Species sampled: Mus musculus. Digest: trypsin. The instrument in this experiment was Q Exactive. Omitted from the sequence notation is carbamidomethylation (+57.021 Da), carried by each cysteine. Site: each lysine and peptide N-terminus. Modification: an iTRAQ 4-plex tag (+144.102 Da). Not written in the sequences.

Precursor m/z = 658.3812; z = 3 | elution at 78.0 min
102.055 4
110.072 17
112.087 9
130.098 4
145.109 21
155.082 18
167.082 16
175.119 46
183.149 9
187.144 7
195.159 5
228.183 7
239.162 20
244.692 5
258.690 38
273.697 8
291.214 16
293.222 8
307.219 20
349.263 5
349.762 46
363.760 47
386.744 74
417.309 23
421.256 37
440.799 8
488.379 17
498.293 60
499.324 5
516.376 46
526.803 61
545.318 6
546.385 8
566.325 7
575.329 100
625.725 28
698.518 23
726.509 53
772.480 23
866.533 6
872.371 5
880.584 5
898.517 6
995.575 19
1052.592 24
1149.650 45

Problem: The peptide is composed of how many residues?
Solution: Length: 14 residues.

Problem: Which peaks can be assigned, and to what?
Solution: 102.055 Imm-E, 112.087 Imm-R-NH3, 145.109 intact tag, 155.082 int PG, 175.119 y1, 258.690 b2++, 273.697 y3++, 307.219 b3++, 363.760 b4++, 386.744 y5++, 417.309 b1, 421.256 y6-H3PO4++, 440.799 b6++, 488.379 a2, 498.293 y8-H3PO4++, 516.376 b2, 526.803 y9-H3PO4++, 546.385 y3, 575.329 y10-H3PO4++, 625.725 p-H3PO4+++, 698.518 a4, 726.509 b4, 772.480 y5, 880.584 b6, 898.517 y7-H3PO4, 995.575 y8-H3PO4, 1052.592 y9-H3PO4, 1149.650 y10-H3PO4

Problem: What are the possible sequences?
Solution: KVPLPGPGS[Phospho]PEVKR, very high, 99%

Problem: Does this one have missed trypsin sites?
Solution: Cleavage did not occur after K1 and K13; the total is 2.

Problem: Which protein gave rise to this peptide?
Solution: Caskin-1 (Caskin1, Q6P9K8), residues 1251 to 1264.

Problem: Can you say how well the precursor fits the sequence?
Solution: That is an error of -0.9 ppm, since the calculated m/z is 658.3818.

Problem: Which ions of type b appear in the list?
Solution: b1, b2, b3, b4 and b6.